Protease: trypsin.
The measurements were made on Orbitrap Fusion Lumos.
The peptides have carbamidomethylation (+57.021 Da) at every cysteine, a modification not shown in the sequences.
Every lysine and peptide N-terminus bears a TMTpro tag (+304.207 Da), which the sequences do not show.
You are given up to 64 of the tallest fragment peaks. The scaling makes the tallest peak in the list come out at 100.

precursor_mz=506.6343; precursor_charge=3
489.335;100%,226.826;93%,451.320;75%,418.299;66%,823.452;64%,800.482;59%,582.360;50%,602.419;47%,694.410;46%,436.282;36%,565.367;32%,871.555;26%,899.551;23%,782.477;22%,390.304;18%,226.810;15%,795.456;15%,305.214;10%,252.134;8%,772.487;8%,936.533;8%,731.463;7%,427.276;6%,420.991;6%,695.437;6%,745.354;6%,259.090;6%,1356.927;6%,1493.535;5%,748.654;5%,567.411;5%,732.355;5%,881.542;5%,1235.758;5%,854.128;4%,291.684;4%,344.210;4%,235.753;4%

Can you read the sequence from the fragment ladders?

Precursor m/z 506.6343, charge 3+, neutral mass 1516.881 Da.

Beginning at a proton (1.007), read the b ions from the N-terminus:
b1 418.299: +417.292 = L/I with the terminal +304.21
b2 565.367: +147.068 = F
b3 694.410: +129.043 = E
b4 823.452: +129.042 = E
b5 936.533: +113.081 = L/I
Last b -> MH+ - H2O (whole peptide): 563.34 = a mass that would fit K(+304.21) + M

These singly charged ions give only part of the sequence: LFEEL[563.34]. I and L are not distinguished.

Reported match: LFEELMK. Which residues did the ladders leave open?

MK(tmtpro) weighs 563.343, for the gap of 563.34.
Its calculated mass is 1516.882 Da, and the precursor gives 1516.881.

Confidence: very strong
Fragment assignments: 451.320: y1; 582.360: y2; 291.684: y2^2+; 418.299: b1; 565.367: b2; 694.410: b3; 823.452: b4; 936.533: b5; 390.304: a1; 795.456: a4; 259.090: EE internal; 305.214: whole tag